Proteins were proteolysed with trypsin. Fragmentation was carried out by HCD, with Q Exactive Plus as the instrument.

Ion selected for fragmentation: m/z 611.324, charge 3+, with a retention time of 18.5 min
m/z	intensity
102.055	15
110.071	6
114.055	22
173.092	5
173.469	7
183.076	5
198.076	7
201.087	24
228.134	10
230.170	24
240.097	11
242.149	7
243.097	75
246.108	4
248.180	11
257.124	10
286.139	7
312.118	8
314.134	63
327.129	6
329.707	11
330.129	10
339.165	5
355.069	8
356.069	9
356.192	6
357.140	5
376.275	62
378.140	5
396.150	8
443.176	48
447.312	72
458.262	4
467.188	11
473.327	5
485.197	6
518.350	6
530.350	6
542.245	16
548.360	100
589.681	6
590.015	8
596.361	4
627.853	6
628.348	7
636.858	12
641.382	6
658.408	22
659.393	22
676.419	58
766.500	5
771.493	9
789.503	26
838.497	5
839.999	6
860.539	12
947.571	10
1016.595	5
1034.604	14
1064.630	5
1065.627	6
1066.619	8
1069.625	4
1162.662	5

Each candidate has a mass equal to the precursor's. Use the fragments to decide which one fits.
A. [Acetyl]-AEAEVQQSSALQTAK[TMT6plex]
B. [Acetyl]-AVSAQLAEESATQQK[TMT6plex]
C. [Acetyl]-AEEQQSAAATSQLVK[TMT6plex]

Answer A: [Acetyl]-AEAEVQQSSALQTAK[TMT6plex]. The counts of b and y ions that match are 14 for A, 2 for B and 3 for C.

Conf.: confident, 99%
Fragment annotation:
* 102.055 = Imm-E
* 114.055 = b1
* 173.092 = int. TA
* 183.076 = int. EA-H2O
* 201.087 = int. EA
* 228.134 = int. VQ
* 230.170 = tag ion
* 242.149 = int. LQ
* 243.097 = b2
* 246.108 = int. SSA
* 257.124 = int. QQ
* 286.139 = a3
* 312.118 = int. EAE-H2O
* 314.134 = b3
* 329.707 = y4-H2O++
* 330.129 = int. EAE
* 356.192 = int. VQQ
* 376.275 = y1
* 443.176 = b4
* 447.312 = y2
* 530.350 = y3-H2O
* 542.245 = b5
* 548.360 = y3
* 636.858 = y10-H2O++
* 658.408 = y4-H2O
* 659.393 = y4-NH3
* 676.419 = y4
* 771.493 = y5-H2O
* 789.503 = y5
* 860.539 = y6
* 947.571 = y7
* 1016.595 = y8-H2O
* 1034.604 = y8
* 1162.662 = y9